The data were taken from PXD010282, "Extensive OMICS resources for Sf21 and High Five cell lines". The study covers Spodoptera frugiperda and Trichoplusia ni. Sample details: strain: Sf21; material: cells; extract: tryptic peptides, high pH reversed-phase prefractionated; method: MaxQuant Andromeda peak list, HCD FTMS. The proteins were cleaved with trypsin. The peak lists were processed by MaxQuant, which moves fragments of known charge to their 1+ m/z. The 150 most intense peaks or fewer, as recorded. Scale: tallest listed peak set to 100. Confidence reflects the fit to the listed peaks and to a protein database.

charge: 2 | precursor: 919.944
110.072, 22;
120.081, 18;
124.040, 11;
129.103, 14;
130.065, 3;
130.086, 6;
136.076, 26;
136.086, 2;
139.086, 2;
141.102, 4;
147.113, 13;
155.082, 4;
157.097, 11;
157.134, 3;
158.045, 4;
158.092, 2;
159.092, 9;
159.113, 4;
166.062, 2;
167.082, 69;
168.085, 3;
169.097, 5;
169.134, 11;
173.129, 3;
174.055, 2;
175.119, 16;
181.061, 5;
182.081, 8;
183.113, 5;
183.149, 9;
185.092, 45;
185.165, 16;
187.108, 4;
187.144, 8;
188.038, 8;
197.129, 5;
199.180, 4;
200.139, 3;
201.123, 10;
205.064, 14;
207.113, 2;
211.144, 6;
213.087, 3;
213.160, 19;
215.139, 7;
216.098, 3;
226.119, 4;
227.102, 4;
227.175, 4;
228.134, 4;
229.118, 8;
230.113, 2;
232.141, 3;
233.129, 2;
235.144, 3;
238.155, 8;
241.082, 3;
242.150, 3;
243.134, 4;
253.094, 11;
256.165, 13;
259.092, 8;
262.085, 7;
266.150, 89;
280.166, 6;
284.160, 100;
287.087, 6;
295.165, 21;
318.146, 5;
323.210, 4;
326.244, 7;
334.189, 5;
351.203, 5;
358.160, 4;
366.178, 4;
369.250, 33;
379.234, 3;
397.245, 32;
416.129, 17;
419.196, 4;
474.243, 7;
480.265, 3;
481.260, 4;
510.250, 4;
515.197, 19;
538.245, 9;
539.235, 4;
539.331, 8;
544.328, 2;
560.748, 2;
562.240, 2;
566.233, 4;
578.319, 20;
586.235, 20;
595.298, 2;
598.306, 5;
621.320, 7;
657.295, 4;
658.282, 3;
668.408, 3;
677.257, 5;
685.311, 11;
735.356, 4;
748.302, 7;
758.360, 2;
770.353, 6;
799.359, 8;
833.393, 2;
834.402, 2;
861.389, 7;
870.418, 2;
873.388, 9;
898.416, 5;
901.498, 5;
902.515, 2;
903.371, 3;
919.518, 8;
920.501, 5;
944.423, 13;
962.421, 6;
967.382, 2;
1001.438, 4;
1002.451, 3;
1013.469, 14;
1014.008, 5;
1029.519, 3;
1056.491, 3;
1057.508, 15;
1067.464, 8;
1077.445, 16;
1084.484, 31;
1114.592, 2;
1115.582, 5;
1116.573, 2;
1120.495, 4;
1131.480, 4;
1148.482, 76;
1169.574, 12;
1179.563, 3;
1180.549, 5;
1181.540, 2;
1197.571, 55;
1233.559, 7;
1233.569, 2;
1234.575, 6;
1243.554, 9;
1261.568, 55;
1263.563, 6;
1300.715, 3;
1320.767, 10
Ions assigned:
y1: 182.081
y2: 295.165
y5: 578.319
b2: 205.064
b5: 538.245
b6: 685.311
b7: 799.359
b8: 962.421
b9: 1077.445
b10: 1148.482
b11: 1261.568
b5-CH4SO: 474.243
b7-CH4SO: 735.356
b8-CH4SO: 898.416
b10-CH4SO: 1084.484
b10-NH3^2: 566.233
b11-CH4SO: 1197.571
b11-H2O: 1243.554
a5: 510.250
a10: 1120.495
a11: 1233.569
internal-PSV-H2O: 266.150
internal-PSV: 284.160
internal-PVH: 334.189
internal-IPSV: 397.245
internal-HFNY: 562.240
internal-PVHFN: 595.298
internal-PVHFNY: 758.360
H immonium: 110.072
F immonium: 120.081
Y immonium: 136.076
Peptide candidates: {"GM[Oxidation]PVHFNYDAIPSVIY": "99%"}
Molecular formula: C86H123N19O24S | Monoisotopic mass: 1837.8709 Da | Matched intensity: 44% | Cleavages seen: 10 of 15 | Precursor neutral mass: 1837.873 Da | Cleavage: one end was not made by the enzyme